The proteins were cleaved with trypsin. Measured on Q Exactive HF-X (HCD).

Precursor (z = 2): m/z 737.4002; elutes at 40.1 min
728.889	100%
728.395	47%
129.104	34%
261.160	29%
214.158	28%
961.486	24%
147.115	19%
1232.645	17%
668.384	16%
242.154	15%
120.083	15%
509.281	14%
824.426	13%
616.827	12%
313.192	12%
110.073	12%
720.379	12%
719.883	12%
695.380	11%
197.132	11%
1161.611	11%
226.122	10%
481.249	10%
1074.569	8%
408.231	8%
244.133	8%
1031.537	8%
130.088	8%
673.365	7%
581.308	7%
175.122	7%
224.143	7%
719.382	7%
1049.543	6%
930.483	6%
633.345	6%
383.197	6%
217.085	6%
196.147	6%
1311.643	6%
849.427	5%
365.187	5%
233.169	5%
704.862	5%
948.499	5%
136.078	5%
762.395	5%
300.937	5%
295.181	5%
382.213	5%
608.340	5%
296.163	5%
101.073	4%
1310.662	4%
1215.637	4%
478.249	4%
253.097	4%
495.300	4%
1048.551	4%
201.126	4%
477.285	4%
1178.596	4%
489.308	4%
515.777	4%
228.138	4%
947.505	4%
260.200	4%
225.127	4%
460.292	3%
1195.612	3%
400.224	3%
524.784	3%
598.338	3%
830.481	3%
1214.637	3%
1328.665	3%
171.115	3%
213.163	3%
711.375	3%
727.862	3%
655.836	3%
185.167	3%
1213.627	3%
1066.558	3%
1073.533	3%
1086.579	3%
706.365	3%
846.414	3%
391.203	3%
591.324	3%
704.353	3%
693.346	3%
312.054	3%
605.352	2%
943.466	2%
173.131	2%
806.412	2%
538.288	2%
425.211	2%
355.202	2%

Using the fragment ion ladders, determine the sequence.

From precursor m/z 737.4002 and charge 2+, the neutral mass comes to 1472.786 Da.

The y ladder begins at 19.018 (water plus a proton) and is read from the C-terminus:
y1 147.115: +128.097 = K
y2 261.160: +114.045 = N
y3 408.231: +147.071 = F
y4 509.281: +101.050 = T
y ion 695.380: +186.099 = perhaps W, or S + V (order unknown)
y ion 824.426: +129.046 = E
y ion 961.486: +137.060 = H
y ion 1074.569: +113.083 = L/I
y ion 1161.611: +87.042 = S
y ion 1232.645: +71.034 = A
Subtract the last y ion from the whole peptide (MH+): 241.15 = perhaps L/I + Q (order unknown)

b ladder from the N-terminus, baseline proton = 1.007:
b2 242.154: +241.147 = perhaps L/I + Q (order unknown)
b3 313.192: +71.038 = A
b4 400.224: +87.032 = S
b ion 1066.558: +666.334 = a gap (residues unknown)
b ion 1213.627: +147.069 = F
Gap between the last b ion and the whole peptide (MH+, less water): 242.16 = perhaps K + N (order unknown)

What the steps support is (241.147 Da)ASLHE(186.099 Da)TFNK; they leave the rest open. Any L could be I.

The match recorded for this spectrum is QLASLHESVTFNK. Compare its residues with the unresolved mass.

QL accounts for the 241.147 gap (calc. 241.143).
SV accounts for the 186.099 gap (calc. 186.100).
Total: 1472.762 Da calculated, 1472.786 Da from the precursor.

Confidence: 0.99
Annotation: 728.89 [precursor-NH3^2+]; 728.40 [precursor-H2O^2+]; 129.10 [y1-H2O]; 261.16 [y2]; 214.16 [a2]; 961.49 [y8]; 147.12 [y1]; 1232.65 [y11]; 242.15 [b2]; 120.08 [imm(F)]; 509.28 [y4]; 824.43 [y7]; 616.83 [y11^2+]; 313.19 [b3]; 110.07 [imm(H)]; 695.38 [y6]; 1161.61 [y10]; 481.25 [y8^2+]; 1074.57 [y9]; 408.23 [y3]; 244.13 [y2-NH3]; 130.09 [y1-NH3]; 673.37 [y12^2+]; 581.31 [y10^2+]; 224.14 [b2-H2O]; 1049.54 [b10-NH3]; 633.35 [b6-NH3]; 383.20 [b4-NH3]; 217.09 [internal ES]; 849.43 [b8-NH3]; 948.50 [b9-NH3]; 762.40 [b7-NH3]; 295.18 [b3-H2O]; 382.21 [b4-H2O]; 296.16 [b3-NH3]; 101.07 [a1]; 1310.66 [b12-NH3]; 1215.64 [y11-H2O 13C]; 495.30 [b5-H2O]; 1048.55 [b10-H2O]; 201.13 [internal SL]; 947.51 [b9-H2O]; 225.13 [b2-NH3]; 400.22 [b4]; 524.78 [b10-H2O^2+]; 1214.64 [y11-H2O]; 655.84 [b12-NH3^2+]; 1213.63 [b11]; 1066.56 [b10]; 391.20 [y3-NH3]; 591.32 [y5-NH3]; 943.47 [y8-H2O]; 173.13 [internal SL-CO]; 806.41 [y7-H2O]; 425.21 [b8-NH3^2+]